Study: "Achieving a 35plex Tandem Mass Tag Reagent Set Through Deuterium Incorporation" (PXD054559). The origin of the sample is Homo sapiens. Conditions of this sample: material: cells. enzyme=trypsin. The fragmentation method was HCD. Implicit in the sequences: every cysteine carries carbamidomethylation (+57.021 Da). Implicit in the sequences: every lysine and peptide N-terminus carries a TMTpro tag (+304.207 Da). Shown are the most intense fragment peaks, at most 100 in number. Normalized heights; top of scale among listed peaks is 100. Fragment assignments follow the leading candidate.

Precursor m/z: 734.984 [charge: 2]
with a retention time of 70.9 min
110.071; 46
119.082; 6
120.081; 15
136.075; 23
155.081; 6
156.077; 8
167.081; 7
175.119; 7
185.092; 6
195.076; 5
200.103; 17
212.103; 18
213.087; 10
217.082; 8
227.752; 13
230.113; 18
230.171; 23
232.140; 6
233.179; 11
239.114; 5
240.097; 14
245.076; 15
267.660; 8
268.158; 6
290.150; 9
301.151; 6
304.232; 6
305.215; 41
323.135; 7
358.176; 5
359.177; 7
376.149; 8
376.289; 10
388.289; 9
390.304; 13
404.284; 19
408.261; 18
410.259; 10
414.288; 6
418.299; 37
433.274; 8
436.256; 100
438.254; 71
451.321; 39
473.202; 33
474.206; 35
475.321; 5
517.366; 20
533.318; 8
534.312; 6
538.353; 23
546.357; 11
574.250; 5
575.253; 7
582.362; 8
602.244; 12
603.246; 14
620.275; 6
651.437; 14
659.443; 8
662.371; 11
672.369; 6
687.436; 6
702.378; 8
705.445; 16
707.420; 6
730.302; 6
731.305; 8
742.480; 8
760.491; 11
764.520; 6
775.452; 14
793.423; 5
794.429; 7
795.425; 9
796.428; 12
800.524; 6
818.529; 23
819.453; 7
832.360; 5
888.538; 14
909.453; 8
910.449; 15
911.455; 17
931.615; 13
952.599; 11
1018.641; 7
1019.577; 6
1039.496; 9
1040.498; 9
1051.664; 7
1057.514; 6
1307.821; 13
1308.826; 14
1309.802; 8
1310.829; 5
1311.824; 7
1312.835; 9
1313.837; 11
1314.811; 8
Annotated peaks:
305.215  whole tag
451.321  y(1)
418.299  b(1)
538.353  y(2)
818.529  b(5)
517.366  b(2)
705.445  b(4)
651.437  y(3)
390.304  a(1)
931.615  b(6)
952.599  y(6)
1051.664  y(7)
1018.641  b(7)
800.524  b(5)-H2O
764.520  y(4)
687.436  b(4)-H2O
Proposed peptide: LVSTLISK 99%
Modified residues: only the fixed ones | Bonds covered: 6 of 7 | Taxon: Homo sapiens | Precursor neutral mass: 1467.953 Da